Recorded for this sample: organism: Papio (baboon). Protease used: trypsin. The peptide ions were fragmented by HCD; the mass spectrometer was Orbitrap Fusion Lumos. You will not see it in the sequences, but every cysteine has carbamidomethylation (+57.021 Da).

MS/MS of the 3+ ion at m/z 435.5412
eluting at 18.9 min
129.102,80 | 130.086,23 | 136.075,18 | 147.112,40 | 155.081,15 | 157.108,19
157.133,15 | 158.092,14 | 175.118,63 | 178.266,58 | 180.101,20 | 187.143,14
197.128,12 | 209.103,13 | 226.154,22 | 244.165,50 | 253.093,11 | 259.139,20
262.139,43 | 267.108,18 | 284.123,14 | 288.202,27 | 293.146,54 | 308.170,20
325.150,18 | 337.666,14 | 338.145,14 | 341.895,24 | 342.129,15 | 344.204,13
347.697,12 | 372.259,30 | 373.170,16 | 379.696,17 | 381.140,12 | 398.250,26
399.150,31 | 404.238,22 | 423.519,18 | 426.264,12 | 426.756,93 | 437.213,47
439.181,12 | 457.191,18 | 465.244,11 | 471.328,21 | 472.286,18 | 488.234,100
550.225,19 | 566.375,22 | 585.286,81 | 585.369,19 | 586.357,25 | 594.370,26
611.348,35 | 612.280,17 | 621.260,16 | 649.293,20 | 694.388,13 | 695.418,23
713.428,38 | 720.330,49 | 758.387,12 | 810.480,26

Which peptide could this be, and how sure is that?
VAHEPDAPPEDK [secure]

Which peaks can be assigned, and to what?
147.112 (y1), 262.139 (y2), 488.234 (y4), 585.286 (y5), 293.146 (y5(2+)), 308.170 (b3), 437.213 (b4), 649.293 (b6), 325.150 (b6(2+)), 720.330 (b7), 129.102 (y1-18), 130.086 (y1-17), 373.170 (y3-18), 284.123 (int. PDA), 338.145 (int. AHE), 342.129 (int. EPD), 439.181 (int. PPED)

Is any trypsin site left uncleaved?
No missed cleavages.